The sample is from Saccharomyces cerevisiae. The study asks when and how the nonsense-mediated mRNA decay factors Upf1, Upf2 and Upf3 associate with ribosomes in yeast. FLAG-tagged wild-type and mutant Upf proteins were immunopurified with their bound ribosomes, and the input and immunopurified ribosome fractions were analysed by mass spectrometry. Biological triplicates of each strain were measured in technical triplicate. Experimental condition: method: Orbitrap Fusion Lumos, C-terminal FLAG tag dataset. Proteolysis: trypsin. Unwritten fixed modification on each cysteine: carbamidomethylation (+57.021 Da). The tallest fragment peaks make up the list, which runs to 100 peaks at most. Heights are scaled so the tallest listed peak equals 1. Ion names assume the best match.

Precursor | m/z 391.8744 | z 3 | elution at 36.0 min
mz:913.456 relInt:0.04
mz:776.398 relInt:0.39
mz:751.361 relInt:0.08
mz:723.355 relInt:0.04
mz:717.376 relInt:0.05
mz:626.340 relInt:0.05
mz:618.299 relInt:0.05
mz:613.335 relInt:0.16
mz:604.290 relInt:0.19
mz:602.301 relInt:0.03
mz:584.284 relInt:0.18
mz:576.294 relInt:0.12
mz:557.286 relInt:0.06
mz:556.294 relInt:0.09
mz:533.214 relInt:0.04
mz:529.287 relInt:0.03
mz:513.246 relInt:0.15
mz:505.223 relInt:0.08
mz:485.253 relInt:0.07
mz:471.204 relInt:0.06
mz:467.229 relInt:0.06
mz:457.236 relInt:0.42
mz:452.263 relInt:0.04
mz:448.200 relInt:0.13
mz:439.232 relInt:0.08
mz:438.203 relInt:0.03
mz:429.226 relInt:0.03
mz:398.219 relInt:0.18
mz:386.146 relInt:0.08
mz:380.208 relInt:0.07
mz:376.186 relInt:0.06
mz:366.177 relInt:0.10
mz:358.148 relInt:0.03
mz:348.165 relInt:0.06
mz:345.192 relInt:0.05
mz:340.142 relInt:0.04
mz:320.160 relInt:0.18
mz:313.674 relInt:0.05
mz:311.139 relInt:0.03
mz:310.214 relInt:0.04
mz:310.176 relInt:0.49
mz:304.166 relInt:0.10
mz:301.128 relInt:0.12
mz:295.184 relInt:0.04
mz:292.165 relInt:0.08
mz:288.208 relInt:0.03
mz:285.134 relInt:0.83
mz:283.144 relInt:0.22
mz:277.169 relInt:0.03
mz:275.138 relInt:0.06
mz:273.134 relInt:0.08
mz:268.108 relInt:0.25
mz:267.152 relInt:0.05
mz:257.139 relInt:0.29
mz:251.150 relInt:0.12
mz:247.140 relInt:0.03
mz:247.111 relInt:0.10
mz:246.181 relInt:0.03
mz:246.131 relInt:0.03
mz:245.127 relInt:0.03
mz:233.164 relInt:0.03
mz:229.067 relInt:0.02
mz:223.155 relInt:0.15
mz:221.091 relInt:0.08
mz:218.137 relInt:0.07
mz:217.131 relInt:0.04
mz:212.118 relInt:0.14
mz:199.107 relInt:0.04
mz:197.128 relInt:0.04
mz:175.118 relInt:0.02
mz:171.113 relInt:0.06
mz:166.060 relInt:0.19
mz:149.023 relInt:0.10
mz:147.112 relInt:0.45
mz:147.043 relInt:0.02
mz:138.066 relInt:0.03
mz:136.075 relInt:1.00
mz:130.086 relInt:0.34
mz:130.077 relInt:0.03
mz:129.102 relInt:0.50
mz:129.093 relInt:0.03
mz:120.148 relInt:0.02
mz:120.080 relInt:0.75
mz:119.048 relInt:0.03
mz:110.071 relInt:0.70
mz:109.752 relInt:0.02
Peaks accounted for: 147.112 y1 +K; 310.176 y2 +Y; 613.335 y5 +GVF; 776.398 y6 +Y; 913.456 y7 +H; 398.219 b3 +LFH; 618.299 b5 +YG; 717.376 b6 +V; 129.102 y1-H2O; 130.086 y1-NH3; 292.165 y2-H2O; 439.232 y3-H2O; 380.208 b3-H2O; 233.164 a2; 221.091 internal-YG; 257.139 internal-FH-CO; 273.134 internal-HY-CO; 283.144 internal-FY-CO; 285.134 internal-FH; 301.128 internal-HY; 304.166 internal-GVF; 311.139 internal-FY; 320.160 internal-YGV; 448.200 internal-FHY; 467.229 internal-YGVF; 505.223 internal-FHYG; 110.071 H immonium; 120.080 F immonium; 136.075 Y immonium
Peptide: LFHYGVFYK
How sure: secure
Monoisotopic mass: 1172.6019 Da; Precursor mass error: -0.4 ppm; Source protein: C-4 methylsterol oxidase ERG25 (ERG25, P53045); Species: Saccharomyces cerevisiae; Neutral mass: 1172.601 Da